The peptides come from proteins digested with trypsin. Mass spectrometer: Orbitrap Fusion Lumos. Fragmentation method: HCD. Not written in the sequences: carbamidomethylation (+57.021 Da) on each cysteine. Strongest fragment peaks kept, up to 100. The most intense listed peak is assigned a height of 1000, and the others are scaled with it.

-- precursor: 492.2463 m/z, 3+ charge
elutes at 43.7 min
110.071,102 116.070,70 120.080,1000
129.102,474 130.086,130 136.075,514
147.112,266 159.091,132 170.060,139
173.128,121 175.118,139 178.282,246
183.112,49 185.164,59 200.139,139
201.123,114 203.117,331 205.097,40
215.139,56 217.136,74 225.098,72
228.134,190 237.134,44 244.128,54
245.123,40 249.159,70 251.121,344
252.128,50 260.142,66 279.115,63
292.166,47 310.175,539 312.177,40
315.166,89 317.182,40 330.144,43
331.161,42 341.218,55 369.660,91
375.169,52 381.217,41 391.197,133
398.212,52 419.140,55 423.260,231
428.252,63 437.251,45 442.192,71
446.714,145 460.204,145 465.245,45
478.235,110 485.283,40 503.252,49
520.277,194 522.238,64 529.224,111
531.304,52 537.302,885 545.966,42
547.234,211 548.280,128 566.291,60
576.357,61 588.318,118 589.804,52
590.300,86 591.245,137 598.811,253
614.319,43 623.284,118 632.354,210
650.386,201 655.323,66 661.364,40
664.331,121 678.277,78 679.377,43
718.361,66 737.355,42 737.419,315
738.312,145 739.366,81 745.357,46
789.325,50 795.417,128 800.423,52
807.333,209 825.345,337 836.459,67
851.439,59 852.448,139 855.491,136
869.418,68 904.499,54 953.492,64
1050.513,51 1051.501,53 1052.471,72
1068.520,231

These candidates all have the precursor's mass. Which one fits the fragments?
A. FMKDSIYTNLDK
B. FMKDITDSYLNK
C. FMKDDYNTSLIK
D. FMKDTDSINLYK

Answer D: FMKDTDSINLYK. b and y ions matched: 7 for A, 9 for B, 7 for C and 18 for D.

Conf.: firm
Fragment ions:
| m/z | ion |
|---|---|
| 120.080 | imm(F) |
| 129.102 | y1-H2O |
| 130.086 | y1-NH3 |
| 136.075 | imm(Y) |
| 147.112 | y1 |
| 173.128 | int. SI-CO |
| 183.112 | int. SI-H2O |
| 200.139 | int. IN-CO |
| 201.123 | int. SI |
| 228.134 | int. IN |
| 244.128 | int. KD |
| 251.121 | a2 |
| 260.142 | int. MK |
| 279.115 | b2 |
| 292.166 | y2-H2O |
| 310.175 | y2 |
| 315.166 | int. SIN |
| 317.182 | y5-NH3++ |
| 341.218 | int. INL |
| 369.660 | b6++ |
| 375.169 | int. MKD |
| 391.197 | int. NLY |
| 419.140 | int. DTDS |
| 423.260 | y3 |
| 428.252 | int. SINL |
| 460.204 | int. KDTD |
| 520.277 | y4-NH3 |
| 522.238 | b4 |
| 537.302 | y4 |
| 589.804 | y10-H2O++ |
| 590.300 | y10-NH3++ |
| 598.811 | y10++ |
| 623.284 | b5 |
| 650.386 | y5 |
| 655.323 | y11-H2O++ |
| 664.331 | y11++ |
| 737.419 | y6 |
| 738.312 | b6 |
| 807.333 | b7-H2O |
| 825.345 | b7 |
| 852.448 | y7 |
| 953.492 | y8 |
| 1050.513 | y9-H2O |
| 1051.501 | y9-NH3 |
| 1052.471 | b9 |
| 1068.520 | y9 |